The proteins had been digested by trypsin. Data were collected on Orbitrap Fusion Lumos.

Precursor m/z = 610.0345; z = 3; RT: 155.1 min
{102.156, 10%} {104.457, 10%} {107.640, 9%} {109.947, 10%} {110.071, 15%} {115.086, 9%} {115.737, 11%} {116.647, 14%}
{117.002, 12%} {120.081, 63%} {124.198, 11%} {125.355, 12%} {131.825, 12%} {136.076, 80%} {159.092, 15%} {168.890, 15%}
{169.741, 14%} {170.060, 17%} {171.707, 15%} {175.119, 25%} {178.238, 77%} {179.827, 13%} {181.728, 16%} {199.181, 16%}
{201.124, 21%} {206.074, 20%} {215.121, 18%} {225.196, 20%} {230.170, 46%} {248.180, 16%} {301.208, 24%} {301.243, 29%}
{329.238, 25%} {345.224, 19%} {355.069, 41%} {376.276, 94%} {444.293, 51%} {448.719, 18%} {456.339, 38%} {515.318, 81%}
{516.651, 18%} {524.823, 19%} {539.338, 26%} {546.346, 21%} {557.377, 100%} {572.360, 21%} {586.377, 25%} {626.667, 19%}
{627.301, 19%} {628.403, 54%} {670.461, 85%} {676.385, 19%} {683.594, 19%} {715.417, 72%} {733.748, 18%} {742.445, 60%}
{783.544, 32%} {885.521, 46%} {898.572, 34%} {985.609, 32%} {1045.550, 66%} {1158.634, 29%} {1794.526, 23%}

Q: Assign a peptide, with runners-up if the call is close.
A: [TMT6plex]-VWINTSDIILVGLR
Confidence: 99%

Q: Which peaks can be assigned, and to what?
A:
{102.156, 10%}[unknown] {104.457, 10%}[unknown] {107.640, 9%}[unknown] {109.947, 10%}[unknown] {110.071, 15%}[unknown] {115.086, 9%}[unknown] {115.737, 11%}[unknown] {116.647, 14%}[unknown]
{117.002, 12%}[unknown] {120.081, 63%}[unknown] {124.198, 11%}[unknown] {125.355, 12%}[unknown] {131.825, 12%}[unknown] {136.076, 80%}[unknown] {159.092, 15%}[imm W] {168.890, 15%}[unknown]
{169.741, 14%}[unknown] {170.060, 17%}[unknown] {171.707, 15%}[unknown] {175.119, 25%}[y1] {178.238, 77%}[unknown] {179.827, 13%}[unknown] {181.728, 16%}[unknown] {199.181, 16%}[unknown]
{201.124, 21%}[unknown] {206.074, 20%}[unknown] {215.121, 18%}[unknown] {225.196, 20%}[unknown] {230.170, 46%}[whole tag] {248.180, 16%}[unknown] {301.208, 24%}[unknown] {301.243, 29%}[a1]
{329.238, 25%}[b1] {345.224, 19%}[y3] {355.069, 41%}[unknown] {376.276, 94%}[unknown] {444.293, 51%}[y4] {448.719, 18%}[unknown] {456.339, 38%}[unknown] {515.318, 81%}[b2]
{516.651, 18%}[unknown] {524.823, 19%}[unknown] {539.338, 26%}[unknown] {546.346, 21%}[unknown] {557.377, 100%}[y5] {572.360, 21%}[unknown] {586.377, 25%}[unknown] {626.667, 19%}[unknown]
{627.301, 19%}[unknown] {628.403, 54%}[b3] {670.461, 85%}[y6] {676.385, 19%}[unknown] {683.594, 19%}[unknown] {715.417, 72%}[unknown] {733.748, 18%}[unknown] {742.445, 60%}[b4]
{783.544, 32%}[y7] {885.521, 46%}[unknown] {898.572, 34%}[y8] {985.609, 32%}[y9] {1045.550, 66%}[b7] {1158.634, 29%}[b8] {1794.526, 23%}[unknown]

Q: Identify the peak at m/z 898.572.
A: The ion at m/z 898.572 is y8, corresponding to the last 8 residues (DIILVGLR), charge 1+.

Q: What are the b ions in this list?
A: b1, b2, b3, b4, b7 and b8.

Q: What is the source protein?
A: Eukaryotic translation initiation factor 4C (EIF1AY, A0ABI7VX83), residues 69 to 82.